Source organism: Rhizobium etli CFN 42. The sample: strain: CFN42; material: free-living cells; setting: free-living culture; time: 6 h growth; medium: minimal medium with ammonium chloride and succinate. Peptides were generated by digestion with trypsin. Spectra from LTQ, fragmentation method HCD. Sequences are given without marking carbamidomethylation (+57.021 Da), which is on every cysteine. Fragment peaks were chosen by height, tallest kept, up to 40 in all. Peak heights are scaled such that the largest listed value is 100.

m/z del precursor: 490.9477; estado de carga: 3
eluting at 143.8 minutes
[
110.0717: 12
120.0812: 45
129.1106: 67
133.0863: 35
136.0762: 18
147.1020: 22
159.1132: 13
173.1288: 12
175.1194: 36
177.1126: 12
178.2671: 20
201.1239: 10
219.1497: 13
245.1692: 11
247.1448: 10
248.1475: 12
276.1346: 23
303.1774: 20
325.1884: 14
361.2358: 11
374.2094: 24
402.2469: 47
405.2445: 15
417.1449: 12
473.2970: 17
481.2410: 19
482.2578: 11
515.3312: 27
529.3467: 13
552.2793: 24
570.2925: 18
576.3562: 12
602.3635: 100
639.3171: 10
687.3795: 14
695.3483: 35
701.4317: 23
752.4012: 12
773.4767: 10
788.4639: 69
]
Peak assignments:
602.3635 → y5
788.4639 → y7
402.2469 → y3
175.1194 → y1
515.3312 → y4
552.2793 → b6-H2O
701.4317 → y6
303.1774 → y2
481.2410 → b5-H2O
570.2925 → b6
405.2445 → y11+++
173.1288 → internal LS-CO
752.4012 → b8-H2O
201.1239 → internal LS
Best candidate: EGALQALSVSLVQR
Confidence in the match: very strong, 99%
Precursor error: +0.7 ppm
Cleavages seen: 9 of 13
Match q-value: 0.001
Source protein: Hypothetical conserved protein (RHE_CH02340, Q2K7R6)
Measured neutral mass: 1469.821 Da
Order not fixed by the main ion series: E1-A3, L4-A6